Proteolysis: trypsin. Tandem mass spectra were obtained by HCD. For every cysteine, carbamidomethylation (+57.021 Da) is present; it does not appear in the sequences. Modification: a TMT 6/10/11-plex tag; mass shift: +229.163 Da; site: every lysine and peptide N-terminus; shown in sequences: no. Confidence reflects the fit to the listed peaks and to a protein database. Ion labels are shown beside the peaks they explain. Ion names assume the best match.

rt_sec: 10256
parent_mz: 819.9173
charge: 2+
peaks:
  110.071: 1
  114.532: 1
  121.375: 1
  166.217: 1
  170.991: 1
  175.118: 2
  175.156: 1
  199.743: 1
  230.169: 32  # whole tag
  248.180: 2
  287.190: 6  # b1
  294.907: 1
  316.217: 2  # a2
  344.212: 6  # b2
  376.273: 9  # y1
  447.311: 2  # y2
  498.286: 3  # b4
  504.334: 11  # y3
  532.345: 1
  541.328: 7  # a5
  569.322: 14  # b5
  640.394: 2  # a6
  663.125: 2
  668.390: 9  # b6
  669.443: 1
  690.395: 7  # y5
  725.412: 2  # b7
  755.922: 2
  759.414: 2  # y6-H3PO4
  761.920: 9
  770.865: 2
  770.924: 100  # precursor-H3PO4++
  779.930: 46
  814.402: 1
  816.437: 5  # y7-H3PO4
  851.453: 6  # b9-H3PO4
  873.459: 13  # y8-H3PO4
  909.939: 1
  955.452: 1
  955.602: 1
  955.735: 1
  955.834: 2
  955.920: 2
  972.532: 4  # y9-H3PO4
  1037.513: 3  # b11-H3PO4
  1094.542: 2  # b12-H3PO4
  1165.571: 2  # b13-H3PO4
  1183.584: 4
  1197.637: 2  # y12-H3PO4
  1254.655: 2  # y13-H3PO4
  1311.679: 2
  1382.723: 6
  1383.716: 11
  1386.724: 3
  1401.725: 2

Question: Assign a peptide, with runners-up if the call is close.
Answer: GGPGAVGGS(ph)GEGAK
Match confidence: high, 99%
Alternatives: none